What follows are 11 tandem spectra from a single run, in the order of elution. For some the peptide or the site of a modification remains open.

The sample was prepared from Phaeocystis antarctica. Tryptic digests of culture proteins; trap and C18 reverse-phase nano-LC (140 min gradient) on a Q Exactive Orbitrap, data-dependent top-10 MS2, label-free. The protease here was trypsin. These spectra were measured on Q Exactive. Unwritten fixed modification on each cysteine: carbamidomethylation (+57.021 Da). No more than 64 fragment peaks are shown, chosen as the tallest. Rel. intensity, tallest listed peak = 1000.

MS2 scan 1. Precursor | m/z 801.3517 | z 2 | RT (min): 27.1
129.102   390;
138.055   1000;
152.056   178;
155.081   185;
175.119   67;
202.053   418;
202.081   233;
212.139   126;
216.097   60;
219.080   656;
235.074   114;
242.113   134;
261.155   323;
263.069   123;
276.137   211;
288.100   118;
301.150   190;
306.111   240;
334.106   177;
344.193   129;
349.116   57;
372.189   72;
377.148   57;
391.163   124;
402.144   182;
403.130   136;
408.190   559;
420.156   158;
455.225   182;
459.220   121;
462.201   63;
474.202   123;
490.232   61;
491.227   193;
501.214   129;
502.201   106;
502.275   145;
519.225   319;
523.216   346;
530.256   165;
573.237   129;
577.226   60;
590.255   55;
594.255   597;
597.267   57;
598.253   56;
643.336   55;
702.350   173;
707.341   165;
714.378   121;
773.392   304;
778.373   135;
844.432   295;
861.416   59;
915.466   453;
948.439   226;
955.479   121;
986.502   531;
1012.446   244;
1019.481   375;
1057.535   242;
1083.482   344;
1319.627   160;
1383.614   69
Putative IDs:
1. AM[+15.9949]SNVASM[+31.9898]AIADMKN [outside chance]
2. AM[+15.9949]SNVASMAIADM[+31.9898]KN [outside chance]
The doubt is over which residue is modified.
Peak assignments (best match): b2 at 219.080, y10 at 1083.482, y2 at 261.155, b5 at 519.225, y9 at 1012.446, b3 at 306.111, a5 at 491.227, int. SNV at 301.150, b2-CH4SO at 155.081, b4-H2O at 402.144, b5-CH4SO at 455.225, b4 at 420.156, b4-NH3 at 403.130, b3-CH4SO at 242.113, b5-H2O at 501.214, b6-NH3 at 573.237, b3-H2O at 288.100, b5-NH3 at 502.201, int. SNVA at 372.189, y13 at 1383.614, int. M[+15.9949]SN at 349.116, b6 at 590.255

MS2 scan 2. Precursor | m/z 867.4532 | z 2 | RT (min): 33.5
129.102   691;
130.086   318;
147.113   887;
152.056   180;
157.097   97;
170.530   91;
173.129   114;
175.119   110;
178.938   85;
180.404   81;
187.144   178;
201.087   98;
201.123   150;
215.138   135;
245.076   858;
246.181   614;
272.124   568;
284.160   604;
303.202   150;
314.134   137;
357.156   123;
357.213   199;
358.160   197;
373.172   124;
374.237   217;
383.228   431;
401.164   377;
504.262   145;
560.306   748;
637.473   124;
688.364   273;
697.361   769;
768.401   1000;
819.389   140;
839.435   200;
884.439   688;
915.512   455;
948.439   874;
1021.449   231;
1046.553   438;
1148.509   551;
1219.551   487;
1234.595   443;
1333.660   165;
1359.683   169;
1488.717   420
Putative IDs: none found

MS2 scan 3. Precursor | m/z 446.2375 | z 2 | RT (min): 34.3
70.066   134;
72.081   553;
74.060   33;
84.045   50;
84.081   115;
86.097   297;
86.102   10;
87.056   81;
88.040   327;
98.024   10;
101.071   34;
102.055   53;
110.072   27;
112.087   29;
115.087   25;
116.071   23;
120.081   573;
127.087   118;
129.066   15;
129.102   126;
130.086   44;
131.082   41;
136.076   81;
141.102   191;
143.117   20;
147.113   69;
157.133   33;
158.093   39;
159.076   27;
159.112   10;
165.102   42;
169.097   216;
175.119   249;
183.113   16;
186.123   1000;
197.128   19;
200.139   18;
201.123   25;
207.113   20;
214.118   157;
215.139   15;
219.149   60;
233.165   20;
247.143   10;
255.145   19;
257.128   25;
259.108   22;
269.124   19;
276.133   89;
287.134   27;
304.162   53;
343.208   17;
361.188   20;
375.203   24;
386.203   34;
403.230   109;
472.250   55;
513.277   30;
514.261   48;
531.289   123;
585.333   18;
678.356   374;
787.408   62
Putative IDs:
1. NVFQVER [secure]
Error: -0.6 ppm
Matched intensity: 61%
Peak assignments: a2 at 186.123, imm F at 120.081, imm V at 72.081, y5 at 678.356, y1 at 175.119, b2 at 214.118, y4 at 531.289, y3 at 403.230, int. FQ at 276.133, a1 at 87.056, int. VF-CO at 219.149, imm E at 102.055, y2 at 304.162, imm E-H2O at 84.045, y4-NH3 at 514.261, y1-NH3 at 158.093, imm Q at 101.071, y3-NH3 at 386.203, y4-H2O at 513.277, imm R-NH3 at 112.087, y2-NH3 at 287.134, int. VFQ at 375.203, b3 at 361.188, int. VF at 247.143

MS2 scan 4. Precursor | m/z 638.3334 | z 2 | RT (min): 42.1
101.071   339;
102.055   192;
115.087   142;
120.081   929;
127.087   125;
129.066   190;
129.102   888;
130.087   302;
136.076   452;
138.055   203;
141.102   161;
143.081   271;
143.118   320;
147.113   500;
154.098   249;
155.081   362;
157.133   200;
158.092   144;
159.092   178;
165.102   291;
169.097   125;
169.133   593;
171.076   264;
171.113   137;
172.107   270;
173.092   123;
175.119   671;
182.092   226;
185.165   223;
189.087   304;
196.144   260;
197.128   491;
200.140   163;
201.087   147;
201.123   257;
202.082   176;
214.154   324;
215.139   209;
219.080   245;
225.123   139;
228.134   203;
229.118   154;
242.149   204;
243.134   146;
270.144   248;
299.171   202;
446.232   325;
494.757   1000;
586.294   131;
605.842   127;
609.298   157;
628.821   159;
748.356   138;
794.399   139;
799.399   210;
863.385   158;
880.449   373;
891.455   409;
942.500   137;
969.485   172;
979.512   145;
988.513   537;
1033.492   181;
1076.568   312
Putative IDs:
1. QLGIDETPM[+15.9949]VR as its M+1 isotope [uncertain]
Peak assignments: y1 at 175.119, a1 at 101.071, a2 at 214.154, b2 at 242.149, b3 at 299.171, imm E at 102.055, y9 at 1033.492, precursor-H2O²⁺ at 628.821, y7 at 863.385, y1-NH3 at 158.092, b2-NH3 at 225.123, y6 at 748.356

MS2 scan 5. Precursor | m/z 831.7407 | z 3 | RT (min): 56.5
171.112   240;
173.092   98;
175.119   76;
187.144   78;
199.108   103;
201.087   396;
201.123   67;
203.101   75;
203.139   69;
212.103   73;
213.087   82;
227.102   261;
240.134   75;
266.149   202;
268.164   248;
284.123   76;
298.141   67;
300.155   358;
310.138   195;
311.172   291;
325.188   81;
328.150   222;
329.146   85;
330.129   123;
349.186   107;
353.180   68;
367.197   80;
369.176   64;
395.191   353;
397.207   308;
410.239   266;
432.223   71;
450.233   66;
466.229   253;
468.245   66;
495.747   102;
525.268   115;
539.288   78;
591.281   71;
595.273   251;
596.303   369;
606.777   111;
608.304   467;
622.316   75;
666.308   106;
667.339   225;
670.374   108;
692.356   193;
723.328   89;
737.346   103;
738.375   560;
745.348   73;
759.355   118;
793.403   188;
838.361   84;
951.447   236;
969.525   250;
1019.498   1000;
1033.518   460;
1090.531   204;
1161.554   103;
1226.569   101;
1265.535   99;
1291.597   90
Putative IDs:
1. AAPAVEQAPPAEAEAAPETPPATTIA with a sodium ion in place of a proton (+21.982 Da) (unlocalised) [uncertain]
Peak assignments: y10 at 1019.498, b8 at 738.375, int. PAVEQA at 596.303, int. AVE at 300.155, int. PPAE at 395.191, int. PAVE at 397.207, b4 at 311.172, b5 at 410.239, int. PPAEA at 466.229, int. PPAEAE at 595.273, int. PAV at 268.164, b7 at 667.339, y11 at 1090.531, int. APP at 266.149, int. EAE at 330.129, int. PAVEQ at 525.268, y7 at 670.374, int. EQA at 329.146, int. TPPA at 367.197, b3 at 240.134, y2 at 203.139, int. PAE at 298.141, int. PPATT at 468.245, int. PAEA at 369.176

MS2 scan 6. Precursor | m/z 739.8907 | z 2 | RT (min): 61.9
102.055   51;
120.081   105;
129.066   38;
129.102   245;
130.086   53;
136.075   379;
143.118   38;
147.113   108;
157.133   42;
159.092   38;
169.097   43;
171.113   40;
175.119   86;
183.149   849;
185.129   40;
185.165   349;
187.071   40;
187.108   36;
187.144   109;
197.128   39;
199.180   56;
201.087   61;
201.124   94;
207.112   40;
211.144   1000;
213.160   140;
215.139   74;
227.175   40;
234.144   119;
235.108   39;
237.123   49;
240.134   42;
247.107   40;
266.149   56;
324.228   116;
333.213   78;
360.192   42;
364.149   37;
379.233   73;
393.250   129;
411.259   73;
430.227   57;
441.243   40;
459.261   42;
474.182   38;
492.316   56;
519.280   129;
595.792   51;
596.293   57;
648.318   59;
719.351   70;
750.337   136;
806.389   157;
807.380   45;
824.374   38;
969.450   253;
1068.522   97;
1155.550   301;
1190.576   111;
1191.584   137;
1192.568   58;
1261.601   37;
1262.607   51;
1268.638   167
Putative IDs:
1. PLISVYSAEGEVSK [secure]
Error: +0.3 ppm
Matched intensity: 66%
Peak assignments: b2 at 211.144, a2 at 183.149, imm Y at 136.075, y11 at 1155.550, y9 at 969.450, y1-H2O at 129.102, y12 at 1268.638, y8 at 806.389, y5 at 519.280, b4-H2O at 393.250, y2 at 234.144, b3 at 324.228, y1 at 147.113, y10 at 1068.522, int. IS at 201.124, y3 at 333.213, b4 at 411.259, y7 at 719.351, int. AE at 201.087, y6 at 648.318, int. LI-CO at 199.180, b5-H2O at 492.316, y1-NH3 at 130.086, imm E at 102.055, int. SV-H2O at 169.097, int. LI at 227.175, int. EG at 187.071, int. SV at 187.108

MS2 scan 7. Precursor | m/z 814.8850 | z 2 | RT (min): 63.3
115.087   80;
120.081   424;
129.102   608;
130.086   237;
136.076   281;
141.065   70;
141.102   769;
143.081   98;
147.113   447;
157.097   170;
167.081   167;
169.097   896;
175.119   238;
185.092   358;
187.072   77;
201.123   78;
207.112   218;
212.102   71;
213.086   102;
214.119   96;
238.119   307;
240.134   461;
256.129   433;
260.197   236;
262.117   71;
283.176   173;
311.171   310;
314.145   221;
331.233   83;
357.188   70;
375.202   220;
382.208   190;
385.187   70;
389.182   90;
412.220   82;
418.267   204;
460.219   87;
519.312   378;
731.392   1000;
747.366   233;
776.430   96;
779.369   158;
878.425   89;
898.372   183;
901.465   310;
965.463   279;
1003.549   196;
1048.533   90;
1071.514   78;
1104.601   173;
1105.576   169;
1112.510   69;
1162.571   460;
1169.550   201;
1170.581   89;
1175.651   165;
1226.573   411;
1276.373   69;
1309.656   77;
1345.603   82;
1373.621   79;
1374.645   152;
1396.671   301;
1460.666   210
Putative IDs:
1. APSFGGFSM[+15.9949]PDTSALK [favoured]
Peak assignments: y7 at 731.392, b2 at 169.097, a2 at 141.102, y1-H2O at 129.102, y12-CH4SO at 1162.571, y1 at 147.113, b3 at 256.129, imm F at 120.081, y12 at 1226.573, y5 at 519.312, int. PS at 185.092, y9-CH4SO at 901.465, b3-H2O at 238.119, y14-CH4SO at 1396.671, y9 at 965.463, y1-NH3 at 130.086, y2 at 260.197, y15-CH4SO²⁺ at 747.366, y14 at 1460.666, y4 at 418.267, y11 at 1169.550, b9 at 898.372, int. PS-CO at 157.097, int. PS-H2O at 167.081, y15²⁺ at 779.369, int. PD at 213.086, int. PSFG at 389.182, y10-CH4SO at 1048.533, y8 at 878.425, b5 at 460.219, y3 at 331.233, y13 at 1373.621, int. FGG at 262.117, b4-H2O at 385.187

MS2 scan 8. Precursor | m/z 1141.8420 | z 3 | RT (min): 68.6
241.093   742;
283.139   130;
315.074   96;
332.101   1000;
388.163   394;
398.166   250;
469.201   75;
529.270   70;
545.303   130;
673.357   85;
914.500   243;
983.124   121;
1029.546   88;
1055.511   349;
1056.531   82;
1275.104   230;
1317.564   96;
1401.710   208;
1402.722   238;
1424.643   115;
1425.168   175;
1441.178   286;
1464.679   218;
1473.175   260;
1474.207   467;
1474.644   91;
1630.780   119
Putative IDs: no peptide assigned

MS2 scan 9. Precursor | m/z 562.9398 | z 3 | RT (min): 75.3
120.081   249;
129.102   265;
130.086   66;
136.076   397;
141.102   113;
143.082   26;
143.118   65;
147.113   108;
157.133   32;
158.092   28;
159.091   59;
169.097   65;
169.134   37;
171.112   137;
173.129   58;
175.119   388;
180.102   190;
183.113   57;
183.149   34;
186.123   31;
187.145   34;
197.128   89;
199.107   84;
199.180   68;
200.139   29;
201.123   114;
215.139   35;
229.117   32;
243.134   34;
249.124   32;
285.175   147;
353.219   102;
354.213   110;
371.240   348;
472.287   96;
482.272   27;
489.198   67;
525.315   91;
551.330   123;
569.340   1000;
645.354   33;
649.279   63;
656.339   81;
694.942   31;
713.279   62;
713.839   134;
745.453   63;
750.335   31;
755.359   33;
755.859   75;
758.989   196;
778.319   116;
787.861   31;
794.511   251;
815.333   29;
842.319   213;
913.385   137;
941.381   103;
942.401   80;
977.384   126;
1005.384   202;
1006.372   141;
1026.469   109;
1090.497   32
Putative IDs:
1. LM[+15.9949]DSIDEYIPTPVR plus a sodium ion in place of a proton (+21.982 Da), site not determined [probable]
Peak assignments: y5 at 569.340, imm Y at 136.076, y1 at 175.119, y3 at 371.240, b7 at 842.319, b8 at 1005.384, y5²⁺ at 285.175, int. PT-CO at 171.112, y12²⁺ at 713.839, a8 at 977.384, y5-H2O at 551.330, b7-CH4SO at 778.319, int. SI at 201.123, y3-NH3 at 354.213, b8-CH4SO at 941.381, y4 at 472.287, b2-CH4SO at 197.128, int. PT at 199.107, b6-CH4SO at 649.279, b6 at 713.279, int. SI-CO at 173.129, int. SI-H2O at 183.113, y3²⁺ at 186.123, y1-NH3 at 158.092

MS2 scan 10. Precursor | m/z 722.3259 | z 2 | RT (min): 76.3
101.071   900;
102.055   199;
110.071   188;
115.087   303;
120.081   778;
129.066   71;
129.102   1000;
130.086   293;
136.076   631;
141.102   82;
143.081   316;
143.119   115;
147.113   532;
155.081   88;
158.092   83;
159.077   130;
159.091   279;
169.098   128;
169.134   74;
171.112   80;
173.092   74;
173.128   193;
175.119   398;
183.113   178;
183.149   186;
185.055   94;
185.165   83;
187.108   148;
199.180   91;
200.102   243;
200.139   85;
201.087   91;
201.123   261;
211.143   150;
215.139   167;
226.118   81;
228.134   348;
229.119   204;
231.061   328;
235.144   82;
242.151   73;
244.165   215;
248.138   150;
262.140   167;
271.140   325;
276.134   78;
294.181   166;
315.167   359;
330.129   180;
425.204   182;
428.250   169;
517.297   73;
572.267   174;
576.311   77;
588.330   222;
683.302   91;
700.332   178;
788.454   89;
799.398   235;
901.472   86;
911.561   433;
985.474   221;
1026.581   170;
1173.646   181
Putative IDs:
1. DDVEWVQFYDK [secure]
Error: +1.3 ppm
Matched intensity: 45%
Peak assignments: y1-H2O at 129.102, imm Q at 101.071, imm F at 120.081, imm Y at 136.076, y1 at 147.113, b2 at 231.061, y1-NH3 at 130.086, imm W at 159.091, y6 at 799.398, y7 at 985.474, imm E at 102.055, y3 at 425.204, b3 at 330.129, y5 at 700.332, y4 at 572.267, y2 at 262.140, y5-NH3 at 683.302

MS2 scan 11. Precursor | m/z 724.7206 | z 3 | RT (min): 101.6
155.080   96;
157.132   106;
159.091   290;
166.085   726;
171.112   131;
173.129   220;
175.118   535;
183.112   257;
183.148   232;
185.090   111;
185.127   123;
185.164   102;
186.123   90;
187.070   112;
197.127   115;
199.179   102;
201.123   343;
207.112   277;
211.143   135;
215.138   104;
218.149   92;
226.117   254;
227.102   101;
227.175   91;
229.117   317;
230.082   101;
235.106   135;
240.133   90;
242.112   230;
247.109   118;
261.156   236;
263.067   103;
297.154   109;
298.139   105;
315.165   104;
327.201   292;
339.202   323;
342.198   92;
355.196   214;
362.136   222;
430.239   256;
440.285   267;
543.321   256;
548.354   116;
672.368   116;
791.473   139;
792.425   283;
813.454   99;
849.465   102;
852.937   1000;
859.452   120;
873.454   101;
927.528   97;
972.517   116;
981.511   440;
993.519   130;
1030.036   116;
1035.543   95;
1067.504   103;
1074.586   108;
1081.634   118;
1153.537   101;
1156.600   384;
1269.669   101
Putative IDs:
1. LPSGLPSSLPSLESIELPTGR with a sodium ion in place of a proton (+21.982 Da); the site is not settled [uncertain]
Peak assignments: y16²⁺ at 852.937, y1 at 175.118, y19²⁺ at 981.511, a4 at 327.201, y4-NH3²⁺ at 207.112, y4 at 430.239, y5 at 543.321, a2 at 183.148, int. PSG at 242.112, b4 at 355.196, b2 at 211.143, y6 at 672.368, y20²⁺ at 1030.036